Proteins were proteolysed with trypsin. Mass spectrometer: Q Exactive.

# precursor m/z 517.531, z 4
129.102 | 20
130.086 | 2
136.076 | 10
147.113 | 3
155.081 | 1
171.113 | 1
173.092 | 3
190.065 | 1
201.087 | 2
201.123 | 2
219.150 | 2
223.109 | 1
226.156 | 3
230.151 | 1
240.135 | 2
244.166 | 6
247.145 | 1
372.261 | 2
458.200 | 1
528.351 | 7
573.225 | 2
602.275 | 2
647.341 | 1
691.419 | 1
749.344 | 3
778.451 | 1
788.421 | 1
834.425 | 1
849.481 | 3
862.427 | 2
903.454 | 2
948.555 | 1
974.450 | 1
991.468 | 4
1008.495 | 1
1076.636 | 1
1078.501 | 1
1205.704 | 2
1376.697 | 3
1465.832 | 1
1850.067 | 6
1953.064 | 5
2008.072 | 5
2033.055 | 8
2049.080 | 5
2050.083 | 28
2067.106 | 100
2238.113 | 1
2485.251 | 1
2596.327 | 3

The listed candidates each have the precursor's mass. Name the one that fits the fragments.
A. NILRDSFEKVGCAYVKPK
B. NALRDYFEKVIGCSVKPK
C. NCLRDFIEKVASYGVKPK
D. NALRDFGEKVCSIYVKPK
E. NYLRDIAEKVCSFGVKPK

Candidate C: NCLRDFIEKVASYGVKPK. How many b and y ions match? 4 for A, 5 for B, 18 for C, 4 for D and 5 for E.

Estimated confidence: 99%
Marked peaks: p at 2067.106, y1-H2O at 129.102, imm. Y at 136.076, y5 at 528.351, y16 at 1850.067, y2 at 244.166, y17 at 1953.064, b8 at 991.468, y1 at 147.113, y8 at 849.481, b6 at 749.344, y2-H2O at 226.156, b12 at 1376.697, y3 at 372.261, b7 at 862.427, y1-NH3 at 130.086, y11 at 1205.704, b5 at 602.275, y7 at 778.451, y10 at 1076.636, y13 at 1465.832, y6 at 691.419, a2 at 190.065, b8-NH3 at 974.450, y9 at 948.555, a7 at 834.425